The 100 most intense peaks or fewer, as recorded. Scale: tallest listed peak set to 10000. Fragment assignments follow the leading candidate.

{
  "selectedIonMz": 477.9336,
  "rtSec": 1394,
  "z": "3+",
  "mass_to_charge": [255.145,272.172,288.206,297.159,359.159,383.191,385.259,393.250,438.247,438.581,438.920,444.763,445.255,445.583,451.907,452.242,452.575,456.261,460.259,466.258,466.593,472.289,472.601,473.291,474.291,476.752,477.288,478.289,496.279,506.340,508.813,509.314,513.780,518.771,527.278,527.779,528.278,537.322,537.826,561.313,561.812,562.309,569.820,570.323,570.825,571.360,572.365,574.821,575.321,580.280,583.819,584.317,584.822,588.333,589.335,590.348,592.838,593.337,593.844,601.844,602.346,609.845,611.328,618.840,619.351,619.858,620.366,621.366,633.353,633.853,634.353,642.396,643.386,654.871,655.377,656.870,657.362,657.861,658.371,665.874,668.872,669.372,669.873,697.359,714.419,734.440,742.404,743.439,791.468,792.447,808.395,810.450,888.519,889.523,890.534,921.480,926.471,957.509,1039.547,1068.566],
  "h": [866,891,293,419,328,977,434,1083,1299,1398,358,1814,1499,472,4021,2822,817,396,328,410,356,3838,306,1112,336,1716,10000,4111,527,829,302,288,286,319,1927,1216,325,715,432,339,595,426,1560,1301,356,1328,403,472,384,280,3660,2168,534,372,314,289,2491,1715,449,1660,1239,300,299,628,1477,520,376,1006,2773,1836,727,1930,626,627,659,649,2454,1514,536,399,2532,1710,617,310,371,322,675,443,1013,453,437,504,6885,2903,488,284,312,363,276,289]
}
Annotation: 393.250 [y3+]; 506.340 [y4+]; 621.366 [y5+]; 734.440 [y6+]; 791.468 [y7+]; 888.519 [y8+]; 444.763 [y8++]; 508.813 [y9++]; 537.322 [y10++]; 601.844 [y11++]; 665.874 [y12++]; 359.159 [b3+]; 926.471 [b9+]; 1039.547 [b10+]; 592.838 [y11-H2O++]; 656.870 [y12-H2O++]; 657.362 [y12-NH3++]; 383.191 [int. PGLD]; 496.279 [int. PGLDI]; 509.314 [y9++ isotope]; 537.826 [y10++ isotope]; 593.337 [y11-H2O++ isotope]; 602.346 [y11++ isotope]; 657.861 [y12-NH3++ isotope]; 889.523 [y8+ isotope]; 890.534 [y8+ 2nd isotope]
Plausible peptides:
1. TQEGKPGLDIFVK | 99%
Monoisotopic mass: 1430.7769 Da; Precursor error: +1.4 ppm; Species: Myxococcus xanthus; Specificity: one end was not made by the enzyme; Order not shown by the fragments: F11-K13

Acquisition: The biological source of the sample is Myxococcus xanthus DK 1622. Experimental condition: strain: DK1622 background; material: cells. The protein sample was treated with trypsin for digestion. These are HCD spectra acquired on Orbitrap Exploris 480.